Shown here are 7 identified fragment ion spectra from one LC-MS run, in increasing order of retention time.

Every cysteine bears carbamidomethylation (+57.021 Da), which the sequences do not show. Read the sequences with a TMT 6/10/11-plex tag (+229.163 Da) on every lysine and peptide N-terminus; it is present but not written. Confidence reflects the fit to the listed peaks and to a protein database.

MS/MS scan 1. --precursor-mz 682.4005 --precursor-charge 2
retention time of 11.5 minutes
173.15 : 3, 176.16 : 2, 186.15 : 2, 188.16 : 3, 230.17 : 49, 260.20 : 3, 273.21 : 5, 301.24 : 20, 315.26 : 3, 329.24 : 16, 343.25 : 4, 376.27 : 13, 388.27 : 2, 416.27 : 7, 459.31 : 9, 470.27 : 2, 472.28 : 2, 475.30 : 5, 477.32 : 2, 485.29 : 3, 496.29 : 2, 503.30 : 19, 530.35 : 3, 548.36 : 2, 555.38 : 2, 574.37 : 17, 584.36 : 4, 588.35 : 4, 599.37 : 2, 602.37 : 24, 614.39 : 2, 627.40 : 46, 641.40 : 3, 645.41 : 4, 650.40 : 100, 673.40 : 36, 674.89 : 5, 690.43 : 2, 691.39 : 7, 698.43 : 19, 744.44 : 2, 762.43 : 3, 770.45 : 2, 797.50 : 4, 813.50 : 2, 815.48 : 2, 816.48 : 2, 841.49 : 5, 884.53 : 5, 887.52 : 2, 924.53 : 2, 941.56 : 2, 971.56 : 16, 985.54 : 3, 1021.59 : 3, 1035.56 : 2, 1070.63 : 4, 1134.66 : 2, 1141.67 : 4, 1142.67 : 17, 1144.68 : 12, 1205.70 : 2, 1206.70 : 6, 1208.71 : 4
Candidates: {"VSSVAPAM[Oxidation]K": "near certain"}
Modifications: oxidation on M8
Precursor error: -6.0 ppm
Explained intensity: 78%
Observed mass: 1362.786 Da
Stretches of unproven order: none
Fragment assignments: y(1) +K = 376.27, y(4) +PAM[Oxidation] = 691.39, y(5) +A = 762.43, y(8) +SSV = 1035.56, b(1) +V = 329.24, b(2) +S = 416.27, b(3) +S = 503.30, b(4) +V = 602.37, b(5) +A = 673.40, b(6) +P = 770.45, b(7) +A = 841.49, y(2)-CH4SO = 459.31, y(3)-CH4SO = 530.35, y(4)-CH4SO = 627.40, y(5)-CH4SO = 698.43, y(6)-CH4SO = 797.50, y(7)-CH4SO = 884.53, y(8)-CH4SO = 971.56, b(3)-H2O = 485.29, b(4)-H2O = 584.36, b(8)-CH4SO = 924.53, a(1) = 301.24, a(2) = 388.27, a(3) = 475.30, a(4) = 574.37, a(5) = 645.41, a(7) = 813.50, prec-CH4SO^2 = 650.40, whole tag = 230.17

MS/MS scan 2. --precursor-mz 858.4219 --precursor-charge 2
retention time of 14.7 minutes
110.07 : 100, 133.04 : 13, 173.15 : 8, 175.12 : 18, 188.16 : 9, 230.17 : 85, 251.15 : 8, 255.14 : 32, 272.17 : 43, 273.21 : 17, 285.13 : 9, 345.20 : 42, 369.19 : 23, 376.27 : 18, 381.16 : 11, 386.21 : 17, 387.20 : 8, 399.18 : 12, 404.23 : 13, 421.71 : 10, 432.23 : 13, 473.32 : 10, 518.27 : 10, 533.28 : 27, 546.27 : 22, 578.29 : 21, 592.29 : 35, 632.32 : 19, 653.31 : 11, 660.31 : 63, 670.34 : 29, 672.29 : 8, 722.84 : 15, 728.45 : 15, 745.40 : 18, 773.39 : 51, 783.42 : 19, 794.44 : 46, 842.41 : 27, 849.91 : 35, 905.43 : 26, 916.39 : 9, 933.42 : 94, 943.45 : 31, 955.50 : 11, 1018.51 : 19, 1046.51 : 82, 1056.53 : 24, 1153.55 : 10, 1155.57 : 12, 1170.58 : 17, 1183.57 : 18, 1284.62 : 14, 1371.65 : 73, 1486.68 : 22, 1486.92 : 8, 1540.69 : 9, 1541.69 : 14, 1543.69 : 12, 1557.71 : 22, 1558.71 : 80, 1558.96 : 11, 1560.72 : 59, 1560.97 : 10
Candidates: {"DSNNLCLHFNPR": "near certain"}
Modifications: only the fixed ones
Precursor error: -7.0 ppm
Explained intensity: 73%
Observed mass: 1714.829 Da
Stretches of unproven order: none
Fragment assignments: y(1) +R = 175.12, y(2) +P = 272.17, y(3) +N = 386.21, y(4) +F = 533.28, y(5) +H = 670.34, y(6) +L = 783.42, y(7) +C = 943.45, y(8) +L = 1056.53, y(9) +N = 1170.58, y(10) +N = 1284.62, y(11) +S = 1371.65, b(1) +D = 345.20, b(2) +S = 432.23, b(3) +N = 546.27, b(4) +N = 660.31, b(5) +L = 773.39, b(6) +C = 933.42, b(7) +L = 1046.51, b(8) +H = 1183.57, b(8)^2 = 592.29, b(10)^2 +FN = 722.84, y(2)-NH3 = 255.14, y(3)-NH3 = 369.19, y(5)-NH3 = 653.31, y(9)-NH3 = 1153.55, b(6)-NH3 = 916.39, a(2) = 404.23, a(3) = 518.27, a(4) = 632.32, a(5) = 745.40, a(6) = 905.43, a(7) = 1018.51, a(8) = 1155.57, prec-NH3^2 = 849.91, int. LH = 251.15, int. HF = 285.13, int. LCL = 387.20, int. HFN = 399.18, imm. H = 110.07, imm. C(cam) = 133.04, whole tag = 230.17

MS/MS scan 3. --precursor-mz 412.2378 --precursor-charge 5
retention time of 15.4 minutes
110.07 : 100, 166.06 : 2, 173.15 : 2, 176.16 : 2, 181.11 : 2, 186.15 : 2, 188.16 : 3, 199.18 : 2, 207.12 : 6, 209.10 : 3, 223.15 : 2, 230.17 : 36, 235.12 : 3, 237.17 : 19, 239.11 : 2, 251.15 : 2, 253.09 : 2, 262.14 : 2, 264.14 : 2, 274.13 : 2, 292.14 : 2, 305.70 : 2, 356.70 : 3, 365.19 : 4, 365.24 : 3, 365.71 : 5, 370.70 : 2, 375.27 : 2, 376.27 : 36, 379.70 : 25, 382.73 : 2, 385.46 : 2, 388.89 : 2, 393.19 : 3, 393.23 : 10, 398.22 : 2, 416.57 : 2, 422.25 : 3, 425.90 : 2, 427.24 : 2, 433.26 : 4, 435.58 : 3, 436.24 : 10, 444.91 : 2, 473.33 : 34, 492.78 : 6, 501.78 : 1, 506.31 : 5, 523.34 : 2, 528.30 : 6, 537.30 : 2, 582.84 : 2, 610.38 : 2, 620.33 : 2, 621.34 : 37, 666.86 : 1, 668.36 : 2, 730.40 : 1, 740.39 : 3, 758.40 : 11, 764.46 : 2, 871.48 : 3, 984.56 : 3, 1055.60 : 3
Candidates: {"YLDHLLAHTGPHPK": "near certain"}
Modifications: only the fixed ones
Precursor error: -4.7 ppm
Explained intensity: 88%
Observed mass: 2056.153 Da
Stretches of unproven order: G10-P11
Fragment assignments: y(1) +K = 376.27, y(2) +P = 473.33, y(2)^2 = 237.17, y(3) +H = 610.38, y(3)^2 = 305.70, y(5) +GP = 764.46, y(5)^2 = 382.73, y(6)^2 +T = 433.26, y(7)^2 +H = 501.78, y(8)^2 +A = 537.30, b(1) +Y = 393.23, b(2) +L = 506.31, b(3) +D = 621.34, b(4) +H = 758.40, b(4)^2 = 379.70, b(5) +L = 871.48, b(5)^2 = 436.24, b(6) +L = 984.56, b(6)^2 = 492.78, b(7) +A = 1055.60, b(7)^2 = 528.30, b(8)^3 +H = 398.22, b(4)-H2O = 740.39, b(4)-H2O^2 = 370.70, b(5)-H2O^2 = 427.24, b(10)-H2O^2 = 666.86, a(1) = 365.24, a(4) = 730.40, int. AH-CO = 181.11, int. PH-CO = 207.12, int. AH = 209.10, int. HL-CO = 223.15, int. PH = 235.12, int. HT = 239.11, int. HL = 251.15, int. DH = 253.09, int. GPH = 292.14, int. HTGP = 393.19, imm. H = 110.07, whole tag = 230.17

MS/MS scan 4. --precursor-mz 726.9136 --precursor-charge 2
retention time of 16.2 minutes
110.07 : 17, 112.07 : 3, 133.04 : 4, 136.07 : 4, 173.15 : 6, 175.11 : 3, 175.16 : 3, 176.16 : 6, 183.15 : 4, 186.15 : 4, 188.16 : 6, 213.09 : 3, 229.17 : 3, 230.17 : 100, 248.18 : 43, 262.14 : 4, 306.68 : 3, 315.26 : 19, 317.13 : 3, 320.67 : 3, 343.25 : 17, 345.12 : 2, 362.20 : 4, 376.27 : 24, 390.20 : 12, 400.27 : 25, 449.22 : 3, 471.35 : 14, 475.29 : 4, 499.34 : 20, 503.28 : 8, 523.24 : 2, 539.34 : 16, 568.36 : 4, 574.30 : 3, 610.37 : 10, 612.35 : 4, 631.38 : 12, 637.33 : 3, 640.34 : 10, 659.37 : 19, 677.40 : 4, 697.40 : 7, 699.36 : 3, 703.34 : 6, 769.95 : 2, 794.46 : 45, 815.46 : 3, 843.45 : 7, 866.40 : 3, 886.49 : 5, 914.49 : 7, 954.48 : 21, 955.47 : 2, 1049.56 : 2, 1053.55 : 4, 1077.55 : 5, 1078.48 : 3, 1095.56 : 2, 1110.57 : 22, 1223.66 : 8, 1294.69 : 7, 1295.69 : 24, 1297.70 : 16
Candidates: {"IGVCPSAYK": "near certain"}
Modifications: only the fixed ones
Precursor error: -5.9 ppm
Explained intensity: 63%
Observed mass: 1451.813 Da
Stretches of unproven order: none
Fragment assignments: y(1) +K = 376.27, y(2) +Y = 539.34, y(3) +A = 610.37, y(4) +S = 697.40, y(5) +P = 794.46, y(6) +C = 954.48, y(7) +V = 1053.55, y(8) +G = 1110.57, b(1) +I = 343.25, b(2) +G = 400.27, b(3) +V = 499.34, b(4) +C = 659.37, b(6) +PS = 843.45, b(7) +A = 914.49, b(8) +Y = 1077.55, a(1) = 315.26, a(3) = 471.35, a(4) = 631.38, a(6) = 815.46, a(7) = 886.49, a(8) = 1049.56, int. GVC = 317.13, int. CPS = 345.12, imm. C(cam) = 133.04, imm. Y = 136.07, whole tag = 230.17

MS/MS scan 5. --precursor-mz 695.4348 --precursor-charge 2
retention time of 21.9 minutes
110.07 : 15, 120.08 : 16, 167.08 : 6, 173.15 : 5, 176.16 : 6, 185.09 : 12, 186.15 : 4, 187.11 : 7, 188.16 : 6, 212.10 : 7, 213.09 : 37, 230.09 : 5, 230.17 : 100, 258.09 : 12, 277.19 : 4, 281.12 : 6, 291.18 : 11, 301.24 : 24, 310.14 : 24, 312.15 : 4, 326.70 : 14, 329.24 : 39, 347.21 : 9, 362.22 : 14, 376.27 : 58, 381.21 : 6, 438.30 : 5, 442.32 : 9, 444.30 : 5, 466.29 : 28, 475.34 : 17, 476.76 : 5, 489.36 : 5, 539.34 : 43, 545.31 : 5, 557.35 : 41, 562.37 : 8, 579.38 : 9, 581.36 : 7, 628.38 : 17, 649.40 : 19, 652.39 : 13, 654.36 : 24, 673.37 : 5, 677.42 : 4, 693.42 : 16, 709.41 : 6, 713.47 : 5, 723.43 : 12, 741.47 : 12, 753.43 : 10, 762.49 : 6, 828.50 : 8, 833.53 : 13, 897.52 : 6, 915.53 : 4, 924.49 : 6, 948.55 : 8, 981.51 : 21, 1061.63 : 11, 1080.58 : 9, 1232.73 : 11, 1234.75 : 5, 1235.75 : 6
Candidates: {"VLDALSSVK": "near certain"}
Modifications: only the fixed ones
Precursor error: -6.8 ppm
Explained intensity: 50%
Observed mass: 1388.855 Da
Stretches of unproven order: none
Fragment assignments: y(1) +K = 376.27, y(2) +V = 475.34, y(3) +S = 562.37, y(4) +S = 649.40, y(5) +L = 762.49, y(6) +A = 833.53, y(7) +D = 948.55, y(8) +L = 1061.63, b(1) +V = 329.24, b(2) +L = 442.32, b(3) +D = 557.35, b(4) +A = 628.38, b(5) +L = 741.47, b(6) +S = 828.50, b(7) +S = 915.53, b(3)-H2O = 539.34, b(7)-H2O = 897.52, a(1) = 301.24, a(5) = 713.47, whole tag = 230.17

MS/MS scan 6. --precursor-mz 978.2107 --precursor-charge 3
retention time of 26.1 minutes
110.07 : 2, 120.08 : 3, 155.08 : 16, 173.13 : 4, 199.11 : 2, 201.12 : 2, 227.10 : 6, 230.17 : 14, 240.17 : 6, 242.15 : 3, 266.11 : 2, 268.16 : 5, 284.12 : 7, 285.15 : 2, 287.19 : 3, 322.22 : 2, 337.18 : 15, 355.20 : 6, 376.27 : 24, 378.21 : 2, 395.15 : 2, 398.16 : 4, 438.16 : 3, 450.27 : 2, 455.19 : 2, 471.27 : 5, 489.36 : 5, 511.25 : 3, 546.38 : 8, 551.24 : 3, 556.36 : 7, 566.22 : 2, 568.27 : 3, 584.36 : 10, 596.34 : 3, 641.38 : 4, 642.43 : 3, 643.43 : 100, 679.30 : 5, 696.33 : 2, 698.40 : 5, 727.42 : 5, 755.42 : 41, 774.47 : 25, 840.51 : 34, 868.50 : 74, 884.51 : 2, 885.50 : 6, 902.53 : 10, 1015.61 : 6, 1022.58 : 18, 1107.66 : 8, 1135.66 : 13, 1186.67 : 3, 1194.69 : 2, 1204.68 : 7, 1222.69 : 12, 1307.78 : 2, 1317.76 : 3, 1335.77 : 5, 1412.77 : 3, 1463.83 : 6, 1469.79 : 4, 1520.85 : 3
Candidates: {"GPSIGGGLPGISIQGPEGNLQMPGIK": "near certain"}
Modifications: only the fixed ones
Precursor error: -5.3 ppm
Explained intensity: 90%
Observed mass: 2931.610 Da
Stretches of unproven order: P2-S3, P9-G10, P16-E17, G18-N19
Fragment assignments: y(1) +K = 376.27, y(2) +I = 489.36, y(3) +G = 546.38, y(4) +P = 643.43, y(4)^2 = 322.22, y(5) +M = 774.47, y(6) +Q = 902.53, y(7) +L = 1015.61, y(9) +GN = 1186.67, y(11) +PE = 1412.77, y(12) +G = 1469.79, b(1) +G = 287.19, b(3) +PS = 471.27, b(4) +I = 584.36, b(5) +G = 641.38, b(6) +G = 698.40, b(7) +G = 755.42, b(8) +L = 868.50, b(10) +PG = 1022.58, b(11) +I = 1135.66, b(12) +S = 1222.69, b(13) +I = 1335.77, b(14) +Q = 1463.83, b(15) +G = 1520.85, y(6)-NH3 = 885.50, b(12)-H2O = 1204.68, b(13)-H2O = 1317.76, a(4) = 556.36, a(7) = 727.42, a(8) = 840.51, a(11) = 1107.66, a(12) = 1194.69, a(13) = 1307.78, int. PG = 155.08, int. SI-CO = 173.13, int. PE-CO = 199.11, int. SI = 201.12, int. PE = 227.10, int. IQ = 242.15, int. GPE-H2O = 266.11, int. GLP = 268.16, int. GPE = 284.12, int. GNL = 285.15, int. PSIG = 355.20, int. PEGN = 398.16, int. PEGNL = 511.25, int. PGISIQ = 596.34, whole tag = 230.17

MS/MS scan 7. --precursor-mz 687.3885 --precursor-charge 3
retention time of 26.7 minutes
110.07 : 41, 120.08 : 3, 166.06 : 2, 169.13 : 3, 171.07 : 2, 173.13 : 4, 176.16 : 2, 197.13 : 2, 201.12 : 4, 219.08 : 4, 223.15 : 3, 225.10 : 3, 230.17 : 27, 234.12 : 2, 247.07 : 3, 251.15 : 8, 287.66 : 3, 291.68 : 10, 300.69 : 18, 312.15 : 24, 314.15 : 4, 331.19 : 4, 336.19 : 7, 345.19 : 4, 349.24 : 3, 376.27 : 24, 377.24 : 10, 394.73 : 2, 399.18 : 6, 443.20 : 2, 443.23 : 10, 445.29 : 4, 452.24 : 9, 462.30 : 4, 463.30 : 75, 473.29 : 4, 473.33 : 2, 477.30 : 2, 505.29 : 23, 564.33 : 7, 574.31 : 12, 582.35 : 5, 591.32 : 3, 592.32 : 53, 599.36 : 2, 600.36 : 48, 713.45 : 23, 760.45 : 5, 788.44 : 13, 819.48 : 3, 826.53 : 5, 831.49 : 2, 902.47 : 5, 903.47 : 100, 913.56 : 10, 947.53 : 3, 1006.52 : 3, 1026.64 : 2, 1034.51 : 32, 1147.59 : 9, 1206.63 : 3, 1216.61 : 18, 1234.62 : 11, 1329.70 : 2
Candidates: {"FQSPVDMLSILHSK": "near certain"}
Modifications: only the fixed ones
Precursor error: -5.1 ppm
Explained intensity: 89%
Observed mass: 2059.144 Da
Stretches of unproven order: P4-V5
Fragment assignments: y(1) +K = 376.27, y(2) +S = 463.30, y(3) +H = 600.36, y(3)^2 = 300.69, y(4) +L = 713.45, y(5) +I = 826.53, y(6) +S = 913.56, y(7) +L = 1026.64, b(1) +F = 377.24, b(2) +Q = 505.29, b(3) +S = 592.32, b(5) +PV = 788.44, b(6) +D = 903.47, b(7) +M = 1034.51, b(8) +L = 1147.59, b(9) +S = 1234.62, y(2)-H2O = 445.29, y(3)-H2O = 582.35, y(3)-H2O^2 = 291.68, b(3)-H2O = 574.31, b(9)-H2O = 1216.61, b(10)-H2O = 1329.70, a(1) = 349.24, a(2) = 477.30, a(3) = 564.33, a(5) = 760.45, a(7) = 1006.52, a(9) = 1206.63, int. PV-CO = 169.13, int. LS-CO = 173.13, int. PV = 197.13, int. LS = 201.12, int. DM-CO = 219.08, int. LH-CO = 223.15, int. HS = 225.10, int. DM = 247.07, int. LH = 251.15, int. PVD = 312.15, int. SPVD = 399.18, int. PVDM = 443.20, imm. H = 110.07, imm. F = 120.08, whole tag = 230.17

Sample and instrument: They suggest casein labelled with tandem mass tags (TMT) and measured in four runs, possibly as a method or standard test. Proteins were digested with trypsin. Fragmented using HCD.